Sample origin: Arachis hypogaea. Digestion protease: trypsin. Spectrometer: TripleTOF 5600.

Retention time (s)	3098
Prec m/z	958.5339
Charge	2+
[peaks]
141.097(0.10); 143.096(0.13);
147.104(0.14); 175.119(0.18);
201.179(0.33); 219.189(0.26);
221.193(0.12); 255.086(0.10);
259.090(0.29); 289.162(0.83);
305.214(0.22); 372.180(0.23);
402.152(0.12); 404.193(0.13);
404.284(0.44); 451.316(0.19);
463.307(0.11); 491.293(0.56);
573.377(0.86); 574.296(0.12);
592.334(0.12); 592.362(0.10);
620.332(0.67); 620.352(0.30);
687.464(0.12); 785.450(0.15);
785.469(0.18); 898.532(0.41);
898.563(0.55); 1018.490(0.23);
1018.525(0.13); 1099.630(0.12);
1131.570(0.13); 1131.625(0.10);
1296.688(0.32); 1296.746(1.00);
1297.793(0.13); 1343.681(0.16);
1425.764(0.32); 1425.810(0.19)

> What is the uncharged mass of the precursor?
The calculation (m/z − 1.00728) × 2 returns 1915.053 Da.

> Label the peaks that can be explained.
- 175.119: y1 +R
- 573.377: y5
- 785.450: y7 +PD
- 898.532: y8 +L
- 1296.688: y11 +PWD
- 1425.764: y12 +E
- 491.293: b1 +[+304.2054]-W
- 620.332: b2 +E
- 1018.490: b5 +PWD
- 1131.570: b6 +L
- 1343.681: b8 +PD
- 592.334: a2
- 305.214: cleaved tag

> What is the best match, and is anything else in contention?
1. [+304.2054]-WEPWDLPDLSVVR: very strong, 99%

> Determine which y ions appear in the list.
y1, y5, y7, y8, y11 and y12.